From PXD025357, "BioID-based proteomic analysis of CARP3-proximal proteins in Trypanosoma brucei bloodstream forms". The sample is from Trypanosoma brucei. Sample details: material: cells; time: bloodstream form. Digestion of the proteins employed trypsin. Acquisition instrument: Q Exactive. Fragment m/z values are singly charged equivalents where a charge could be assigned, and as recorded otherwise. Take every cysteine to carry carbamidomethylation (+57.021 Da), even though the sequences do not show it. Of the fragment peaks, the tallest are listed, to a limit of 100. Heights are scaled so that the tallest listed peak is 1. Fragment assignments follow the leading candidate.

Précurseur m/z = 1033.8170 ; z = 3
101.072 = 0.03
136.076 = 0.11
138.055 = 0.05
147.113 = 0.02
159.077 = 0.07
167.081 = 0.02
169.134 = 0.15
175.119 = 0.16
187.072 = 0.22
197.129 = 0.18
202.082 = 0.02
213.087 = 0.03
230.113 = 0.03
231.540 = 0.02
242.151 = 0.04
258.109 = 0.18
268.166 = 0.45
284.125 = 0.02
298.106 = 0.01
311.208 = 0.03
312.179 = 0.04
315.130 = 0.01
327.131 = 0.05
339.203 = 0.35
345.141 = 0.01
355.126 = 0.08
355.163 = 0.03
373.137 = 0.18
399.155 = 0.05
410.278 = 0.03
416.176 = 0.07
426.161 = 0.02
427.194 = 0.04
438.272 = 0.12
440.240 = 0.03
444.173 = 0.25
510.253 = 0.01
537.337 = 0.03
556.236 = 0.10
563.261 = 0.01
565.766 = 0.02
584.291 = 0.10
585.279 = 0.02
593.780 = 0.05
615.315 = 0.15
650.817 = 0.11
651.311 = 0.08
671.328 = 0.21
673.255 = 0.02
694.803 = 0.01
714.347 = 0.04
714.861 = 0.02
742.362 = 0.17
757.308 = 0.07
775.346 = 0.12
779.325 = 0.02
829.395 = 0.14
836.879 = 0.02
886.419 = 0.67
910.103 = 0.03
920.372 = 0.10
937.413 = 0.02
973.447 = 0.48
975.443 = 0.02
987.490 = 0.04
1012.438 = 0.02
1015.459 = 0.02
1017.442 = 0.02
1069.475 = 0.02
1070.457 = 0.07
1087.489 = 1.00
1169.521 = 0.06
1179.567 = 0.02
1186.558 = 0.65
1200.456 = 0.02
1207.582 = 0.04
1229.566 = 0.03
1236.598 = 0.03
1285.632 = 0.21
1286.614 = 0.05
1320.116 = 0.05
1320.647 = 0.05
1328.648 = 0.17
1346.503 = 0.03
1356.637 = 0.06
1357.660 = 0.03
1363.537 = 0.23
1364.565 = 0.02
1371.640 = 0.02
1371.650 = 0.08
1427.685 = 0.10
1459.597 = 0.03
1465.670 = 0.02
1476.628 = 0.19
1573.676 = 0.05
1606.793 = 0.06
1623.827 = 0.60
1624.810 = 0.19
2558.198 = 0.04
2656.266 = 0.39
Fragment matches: 101.072 = imm. Q | 136.076 = imm. Y | 159.077 = a2 | 169.134 = internal PV-CO | 175.119 = y1 | 187.072 = b2 | 197.129 = internal PV | 202.082 = internal SN | 230.113 = a3 | 242.151 = internal VAA | 258.109 = b3 | 268.166 = internal PVA | 284.125 = internal DAP | 312.179 = y2 | 315.130 = internal GQE | 339.203 = internal PVAA | 345.141 = a4 | 355.126 = b4-H2O | 355.163 = internal ADAP | 373.137 = b4 | 416.176 = a5 | 426.161 = b5-H2O | 427.194 = internal PSGGQ | 438.272 = internal PVAAV | 440.240 = y4 | 444.173 = b5 | 537.337 = internal PVAAVV | 556.236 = internal PSGGQE | 584.291 = y6 | 585.279 = y13-NH3 2+ | 593.780 = y13 2+ | 671.328 = y7 | 714.347 = y16 2+ | 742.362 = y8 | 829.395 = y9 | 886.419 = y10 | 973.447 = y11 | 1069.475 = y12-H2O | 1070.457 = y12-NH3 | 1087.489 = y12 | 1169.521 = y13-NH3 | 1179.567 = y24 2+ | 1186.558 = y13 | 1236.598 = y26 2+ | 1285.632 = y14 | 1320.116 = y28-NH3 2+ | 1328.648 = y28 2+ | 1346.503 = b14-NH3 | 1363.537 = b14 | 1427.685 = y16 | 1459.597 = b15-NH3 | 1476.628 = b15 | 1573.676 = b16 | 1606.793 = y18-NH3 | 1623.827 = y18 | 2656.266 = y28
Shortlist:
* GEADAPSGGQESNYLPVAAVVNSGSASGSGAHR (0.99)
Bond coverage: 22 of 32; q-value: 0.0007; Protein: Flagellar attachment zone protein 1 conserved domain-containing protein (1F7.250, Q586D0); Organism: Trypanosoma brucei